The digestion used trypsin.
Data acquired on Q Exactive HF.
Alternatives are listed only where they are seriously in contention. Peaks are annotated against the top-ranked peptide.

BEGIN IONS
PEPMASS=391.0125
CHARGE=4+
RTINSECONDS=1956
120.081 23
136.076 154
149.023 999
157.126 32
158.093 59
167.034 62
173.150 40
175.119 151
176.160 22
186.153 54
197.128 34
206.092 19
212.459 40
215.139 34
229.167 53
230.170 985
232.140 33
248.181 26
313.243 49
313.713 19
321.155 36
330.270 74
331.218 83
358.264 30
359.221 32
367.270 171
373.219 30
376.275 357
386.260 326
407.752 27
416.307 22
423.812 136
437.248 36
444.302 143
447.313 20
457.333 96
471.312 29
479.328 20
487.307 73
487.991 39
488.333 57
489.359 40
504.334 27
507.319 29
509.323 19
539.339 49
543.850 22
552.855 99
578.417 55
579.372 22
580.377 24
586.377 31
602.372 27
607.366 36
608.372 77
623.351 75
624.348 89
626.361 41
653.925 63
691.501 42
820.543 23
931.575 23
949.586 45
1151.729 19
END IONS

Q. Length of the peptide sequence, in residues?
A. 7 residues.

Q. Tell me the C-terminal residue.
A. Lysine [K].

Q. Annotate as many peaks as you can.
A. y1 = 376.275, y2++ = 367.270, y3++ = 423.812, y4++ = 488.333, y5++ = 552.855, y6+++ = 487.991, b2 = 457.333, b3 = 586.377, y1-H2O = 358.264, y4-H2O++ = 479.328, y5-H2O++ = 543.850, tag ion = 230.170

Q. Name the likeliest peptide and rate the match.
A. VK(tmt)EEIK(tmt)K(tmt), confident

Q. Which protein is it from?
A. Apolipoprotein A-IV (Apoa4, P06728), residues 98 to 104 (shared; other genes: 1).

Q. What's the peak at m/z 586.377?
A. That peak, m/z 586.377, is b3: the first 3 residues (VKE), charge 1+.